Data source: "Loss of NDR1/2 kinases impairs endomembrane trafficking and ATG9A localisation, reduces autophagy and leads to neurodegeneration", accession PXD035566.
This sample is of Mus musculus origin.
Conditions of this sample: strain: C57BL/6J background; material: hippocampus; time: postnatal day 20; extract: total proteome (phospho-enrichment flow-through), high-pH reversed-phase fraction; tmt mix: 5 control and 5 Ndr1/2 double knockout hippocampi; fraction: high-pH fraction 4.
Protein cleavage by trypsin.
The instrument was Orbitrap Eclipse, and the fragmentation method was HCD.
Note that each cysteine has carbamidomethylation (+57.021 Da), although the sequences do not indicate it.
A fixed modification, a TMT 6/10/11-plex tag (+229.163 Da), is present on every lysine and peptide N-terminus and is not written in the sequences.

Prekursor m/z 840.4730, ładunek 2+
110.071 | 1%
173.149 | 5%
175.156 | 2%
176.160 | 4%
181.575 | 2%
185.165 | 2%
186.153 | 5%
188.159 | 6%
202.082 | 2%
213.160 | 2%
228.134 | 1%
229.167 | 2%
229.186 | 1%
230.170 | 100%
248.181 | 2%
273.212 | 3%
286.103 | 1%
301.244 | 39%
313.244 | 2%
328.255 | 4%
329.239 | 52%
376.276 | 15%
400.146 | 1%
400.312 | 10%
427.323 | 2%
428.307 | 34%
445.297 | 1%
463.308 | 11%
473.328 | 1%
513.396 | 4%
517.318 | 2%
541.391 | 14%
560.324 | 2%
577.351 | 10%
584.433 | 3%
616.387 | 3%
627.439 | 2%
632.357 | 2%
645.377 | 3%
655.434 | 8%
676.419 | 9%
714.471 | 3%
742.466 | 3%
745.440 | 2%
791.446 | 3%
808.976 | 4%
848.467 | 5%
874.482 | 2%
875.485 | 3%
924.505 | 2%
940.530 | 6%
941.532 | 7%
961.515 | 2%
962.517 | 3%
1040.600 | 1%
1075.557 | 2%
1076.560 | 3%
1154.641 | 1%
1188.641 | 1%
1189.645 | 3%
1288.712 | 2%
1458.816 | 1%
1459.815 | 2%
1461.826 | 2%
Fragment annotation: y1 +K 376.276, y2 +S 463.308, y3 +N 577.351, y4 +V 676.419, y5 +D 791.446, b1 +V 329.239, b2 +V 428.307, b3 +L 541.391, b4 +N 655.434, b5 +S 742.466, y2-H2O 445.297, y3-NH3 560.324, y6-CH4SO 874.482, y7-CH4SO 961.515, y8-CH4SO 1075.557, y9-CH4SO 1188.641, b7-CH4SO 940.530, a1 301.244, a2 400.312, a3 513.396, a4 627.439, a5 714.471, internal VL-CO 185.165, internal NS 202.082, internal VL 213.160, internal LN 228.134, tag ion 230.170, b7-CH4SO isotope 941.532
Interpretation: VVLNSM(ox)DVNSK - 0.99
PTMs: oxidation on M6 | Formula: C66[13C]8H128N16[15N]2O23S | Monoisotopic mass: 1678.9330 Da | Precursor error: -0.9 ppm | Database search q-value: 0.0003 | Species: Mus musculus | Order not shown by the fragments: none